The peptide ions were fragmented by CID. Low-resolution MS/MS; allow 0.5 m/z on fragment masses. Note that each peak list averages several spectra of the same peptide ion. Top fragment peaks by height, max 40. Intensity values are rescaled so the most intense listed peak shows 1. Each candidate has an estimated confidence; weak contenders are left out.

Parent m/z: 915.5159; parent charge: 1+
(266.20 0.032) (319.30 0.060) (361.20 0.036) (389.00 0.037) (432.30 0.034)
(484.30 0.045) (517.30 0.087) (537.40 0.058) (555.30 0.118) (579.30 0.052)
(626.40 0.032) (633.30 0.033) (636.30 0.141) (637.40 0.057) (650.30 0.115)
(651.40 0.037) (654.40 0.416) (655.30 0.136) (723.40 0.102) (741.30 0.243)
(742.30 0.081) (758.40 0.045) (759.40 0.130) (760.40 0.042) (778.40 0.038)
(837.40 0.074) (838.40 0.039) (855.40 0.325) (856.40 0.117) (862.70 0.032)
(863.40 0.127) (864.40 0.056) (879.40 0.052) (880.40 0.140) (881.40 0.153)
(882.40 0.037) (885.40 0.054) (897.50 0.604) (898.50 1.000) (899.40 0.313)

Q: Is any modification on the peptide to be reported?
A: No, there is none to report.

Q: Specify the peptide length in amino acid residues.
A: It contains 8 residues.

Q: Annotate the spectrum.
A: y6 650.30, b5 555.30, b6 654.40, b7 741.30, b6-H2O 636.30, b7-H2O 723.40, precursor-H2O 897.50, precursor-NH3 898.50, b6-H2O 13C 637.40, y6 13C 651.40, b6 13C 655.30, b7 13C 742.30

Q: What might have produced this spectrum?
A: HKAFAVSR
Est. probability: 0.99
Also possible: n/a

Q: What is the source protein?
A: Vitellogenin-2 (VTG2, P02845), residues 911 to 918.

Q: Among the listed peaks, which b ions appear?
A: b5, b6 and b7.

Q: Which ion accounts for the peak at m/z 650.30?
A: That's y6 at m/z 650.30, in other words the last 6 residues (AFAVSR), charge 1+.